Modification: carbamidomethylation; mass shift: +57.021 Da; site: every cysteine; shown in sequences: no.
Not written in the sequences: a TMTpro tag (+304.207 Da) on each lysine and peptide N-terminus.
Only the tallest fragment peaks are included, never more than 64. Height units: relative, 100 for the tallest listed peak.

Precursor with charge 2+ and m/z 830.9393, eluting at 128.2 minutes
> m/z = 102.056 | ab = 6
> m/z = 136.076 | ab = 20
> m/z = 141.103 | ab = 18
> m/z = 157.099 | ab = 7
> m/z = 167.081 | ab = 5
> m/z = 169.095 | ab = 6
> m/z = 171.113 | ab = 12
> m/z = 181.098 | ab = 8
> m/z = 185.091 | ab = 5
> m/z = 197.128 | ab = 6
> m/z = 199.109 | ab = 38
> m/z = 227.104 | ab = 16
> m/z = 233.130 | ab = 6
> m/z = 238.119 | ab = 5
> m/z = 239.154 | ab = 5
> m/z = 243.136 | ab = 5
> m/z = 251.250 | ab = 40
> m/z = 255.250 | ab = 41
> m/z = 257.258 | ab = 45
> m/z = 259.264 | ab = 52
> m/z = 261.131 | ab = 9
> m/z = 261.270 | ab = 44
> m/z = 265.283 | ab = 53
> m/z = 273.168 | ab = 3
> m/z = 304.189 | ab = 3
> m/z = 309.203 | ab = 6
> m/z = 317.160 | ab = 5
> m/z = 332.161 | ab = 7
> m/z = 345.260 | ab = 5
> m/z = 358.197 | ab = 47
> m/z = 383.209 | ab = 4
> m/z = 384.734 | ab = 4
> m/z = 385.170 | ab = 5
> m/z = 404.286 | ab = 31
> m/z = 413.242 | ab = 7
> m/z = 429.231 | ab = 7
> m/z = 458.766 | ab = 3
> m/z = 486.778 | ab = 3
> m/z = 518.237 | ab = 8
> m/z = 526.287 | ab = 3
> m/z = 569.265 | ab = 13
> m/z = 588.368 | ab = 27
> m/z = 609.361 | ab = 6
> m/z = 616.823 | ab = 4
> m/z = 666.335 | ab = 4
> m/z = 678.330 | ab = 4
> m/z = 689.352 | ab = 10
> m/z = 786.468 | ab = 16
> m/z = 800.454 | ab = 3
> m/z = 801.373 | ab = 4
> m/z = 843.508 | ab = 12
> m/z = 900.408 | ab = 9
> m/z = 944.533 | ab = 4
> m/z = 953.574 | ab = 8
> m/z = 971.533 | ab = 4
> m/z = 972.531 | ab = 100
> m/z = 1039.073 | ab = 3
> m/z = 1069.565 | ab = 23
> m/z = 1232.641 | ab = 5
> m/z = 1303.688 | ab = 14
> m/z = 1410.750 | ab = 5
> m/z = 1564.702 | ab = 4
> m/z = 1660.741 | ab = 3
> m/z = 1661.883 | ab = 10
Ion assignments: 358.197 [y_3 +PEL], 429.231 [y_4 +A], 689.352 [y_6 +PY], 404.286 [b_1 +V], 588.368 [b_3 +PS], 786.468 [b_5 +PT], 972.531 [b_7 +GE], 1232.641 [b_9 +PY], 1303.688 [b_10 +A], 243.136 [y_2-H2O], 944.533 [a_7], 332.161 [internal PYA], 385.170 [internal PTGE], 102.056 [imm E], 136.076 [imm Y]
Candidate sequences:
1. VPSPTGEPYAPEL (confidence 0.99)
Precursor error: -2.4 ppm | Intensity explained: 34% | Cleavages seen: 6 of 12 | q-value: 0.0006 | Protein: Molybdate-anion transporter (Mfsd5, G3HV52) | Protein positions: 438-450

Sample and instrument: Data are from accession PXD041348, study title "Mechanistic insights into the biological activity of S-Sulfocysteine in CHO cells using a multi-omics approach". Sample source (organism): Cricetulus griseus. Sample details: run type: fraction series; strain: CHO-K1 GS; material: cells; extract: tryptic peptides, high pH reversed-phase fraction; fraction: fraction 2. The digestion used trypsin. Instrument used: timsTOF Pro.